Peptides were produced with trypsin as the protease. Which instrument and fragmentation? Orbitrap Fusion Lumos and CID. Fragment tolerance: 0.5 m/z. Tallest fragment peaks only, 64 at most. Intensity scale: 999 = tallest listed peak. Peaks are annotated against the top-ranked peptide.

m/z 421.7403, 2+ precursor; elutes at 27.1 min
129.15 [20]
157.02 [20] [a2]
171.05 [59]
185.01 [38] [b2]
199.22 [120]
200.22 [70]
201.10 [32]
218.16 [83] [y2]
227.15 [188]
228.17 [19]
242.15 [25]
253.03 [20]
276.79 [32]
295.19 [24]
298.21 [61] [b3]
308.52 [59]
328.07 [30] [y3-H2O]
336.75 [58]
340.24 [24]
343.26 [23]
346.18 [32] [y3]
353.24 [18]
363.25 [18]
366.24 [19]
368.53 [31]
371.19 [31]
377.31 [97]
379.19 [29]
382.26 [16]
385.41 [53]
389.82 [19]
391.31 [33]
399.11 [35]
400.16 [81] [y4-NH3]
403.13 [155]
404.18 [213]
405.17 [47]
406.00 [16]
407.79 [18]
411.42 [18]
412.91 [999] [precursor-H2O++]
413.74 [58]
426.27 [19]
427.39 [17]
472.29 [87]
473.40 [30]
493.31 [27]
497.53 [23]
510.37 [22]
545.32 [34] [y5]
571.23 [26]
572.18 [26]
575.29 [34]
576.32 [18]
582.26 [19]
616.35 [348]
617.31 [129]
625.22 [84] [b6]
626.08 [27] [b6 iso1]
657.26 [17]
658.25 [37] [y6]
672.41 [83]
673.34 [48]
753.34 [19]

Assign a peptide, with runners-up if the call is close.
ALLQAQQA [0.98]

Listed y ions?
y2, y3, y5 and y6.

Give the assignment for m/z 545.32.
That peak, m/z 545.32, is y5: the last 5 residues (QAQQA), charge 1+.

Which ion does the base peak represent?
Peak m/z 412.91 -> precursor-H2O++: the whole peptide after loss of water.

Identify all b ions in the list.
b2, b3 and b6.